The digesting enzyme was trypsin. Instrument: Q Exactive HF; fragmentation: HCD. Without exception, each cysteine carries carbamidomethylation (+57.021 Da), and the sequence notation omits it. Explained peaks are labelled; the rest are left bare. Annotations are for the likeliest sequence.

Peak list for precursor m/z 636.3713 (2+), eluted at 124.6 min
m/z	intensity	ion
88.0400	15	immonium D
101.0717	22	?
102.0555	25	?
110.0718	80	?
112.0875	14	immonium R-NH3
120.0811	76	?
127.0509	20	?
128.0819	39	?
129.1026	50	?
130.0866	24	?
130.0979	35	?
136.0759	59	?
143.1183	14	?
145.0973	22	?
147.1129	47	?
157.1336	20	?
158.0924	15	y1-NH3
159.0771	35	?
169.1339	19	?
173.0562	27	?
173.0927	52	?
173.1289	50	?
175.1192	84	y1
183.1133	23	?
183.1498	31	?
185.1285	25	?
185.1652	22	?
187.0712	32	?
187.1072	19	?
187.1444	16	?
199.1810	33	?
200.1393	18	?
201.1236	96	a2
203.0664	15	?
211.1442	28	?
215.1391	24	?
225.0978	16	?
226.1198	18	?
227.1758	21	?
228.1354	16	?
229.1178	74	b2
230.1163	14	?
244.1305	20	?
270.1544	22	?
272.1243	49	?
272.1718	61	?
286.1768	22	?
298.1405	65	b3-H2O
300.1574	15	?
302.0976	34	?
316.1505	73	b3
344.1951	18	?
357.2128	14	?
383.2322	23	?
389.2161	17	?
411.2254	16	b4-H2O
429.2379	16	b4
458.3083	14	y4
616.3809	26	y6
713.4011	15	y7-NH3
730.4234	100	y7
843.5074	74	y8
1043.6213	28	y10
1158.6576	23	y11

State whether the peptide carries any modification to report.
No reportable modification.

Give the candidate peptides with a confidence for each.
IDSLINSAGILR - confident, 99%

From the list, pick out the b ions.
b2, b3 and b4.

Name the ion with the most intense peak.
m/z 730.4234 corresponds to y7, i.e. the last 7 residues (NSAGILR), charge 1+.

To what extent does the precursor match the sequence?
Referenced to the computed m/z of 636.3695, the error is +2.8 ppm.